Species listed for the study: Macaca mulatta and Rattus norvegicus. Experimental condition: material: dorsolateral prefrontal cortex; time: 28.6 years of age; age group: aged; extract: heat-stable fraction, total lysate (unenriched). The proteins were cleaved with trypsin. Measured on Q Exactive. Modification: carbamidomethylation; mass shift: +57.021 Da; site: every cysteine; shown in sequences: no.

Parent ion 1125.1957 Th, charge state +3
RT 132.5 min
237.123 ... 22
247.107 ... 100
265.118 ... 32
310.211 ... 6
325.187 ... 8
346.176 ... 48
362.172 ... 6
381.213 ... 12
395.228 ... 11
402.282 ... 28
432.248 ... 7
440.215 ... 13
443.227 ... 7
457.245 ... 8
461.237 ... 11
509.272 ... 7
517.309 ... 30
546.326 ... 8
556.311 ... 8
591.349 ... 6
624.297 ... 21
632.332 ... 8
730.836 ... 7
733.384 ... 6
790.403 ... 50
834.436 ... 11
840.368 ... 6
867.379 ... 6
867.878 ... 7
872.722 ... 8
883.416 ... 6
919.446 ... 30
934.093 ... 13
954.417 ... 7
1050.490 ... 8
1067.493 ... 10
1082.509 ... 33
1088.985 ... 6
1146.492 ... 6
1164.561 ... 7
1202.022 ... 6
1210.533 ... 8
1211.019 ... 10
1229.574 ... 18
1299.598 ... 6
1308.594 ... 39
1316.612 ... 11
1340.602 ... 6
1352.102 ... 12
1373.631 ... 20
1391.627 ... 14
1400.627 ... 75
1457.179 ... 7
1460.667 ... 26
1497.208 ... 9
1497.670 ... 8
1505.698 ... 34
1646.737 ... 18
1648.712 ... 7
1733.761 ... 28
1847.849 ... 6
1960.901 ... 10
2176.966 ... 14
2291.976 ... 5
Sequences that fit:
- YTVPLPSPVQDSENLSGESGSFYEGTDDKVR, probability 99%
Mods: none; Chemical formula: C146H221N37O55; Precursor mass error: +0.6 ppm; Intensity explained: 85%; Backbone bonds with an ion: 23 of 30; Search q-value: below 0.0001; Residues the ladder does not order: Y1-T2, P8-V9, S12-E13, N14-L15, G17-E18, K29-R31
Labelled peaks: 237.123 [a2]; 247.107 [b2-H2O]; 265.118 [b2]; 310.211 [int(VPL)]; 325.187 [int(PVQ)]; 346.176 [b3-H2O]; 381.213 [int(PSPV)]; 395.228 [int(PLPS)]; 402.282 [y3]; 440.215 [int(PVQD)]; 443.227 [b4-H2O]; 461.237 [b4]; 509.272 [int(PSPVQ)]; 517.309 [y4]; 556.311 [b5-H2O]; 591.349 [int(PLPSPV)]; 624.297 [int(PSPVQD)]; 632.332 [y5]; 730.836 [y13(2+)]; 733.384 [y6]; 790.403 [y7]; 867.379 [y16(2+)]; 867.878 [y16(2+) isotope]; 919.446 [y8]; 1082.509 [y9]; 1088.985 [y20(2+)]; 1146.492 [y21(2+)]; 1202.022 [y22-NH3(2+)]; 1210.533 [y22(2+)]; 1229.574 [y10]; 1308.594 [y24(2+)]; 1316.612 [y11]; 1352.102 [y25(2+)]; 1373.631 [y12]; 1391.627 [y26-H2O(2+)]; 1400.627 [y26(2+)]; 1457.179 [y27(2+)]; 1460.667 [y13]; 1505.698 [y28(2+)]; 1646.737 [y15]; 1733.761 [y16]; 1960.901 [y18]; 2176.966 [y20]; 2291.976 [y21]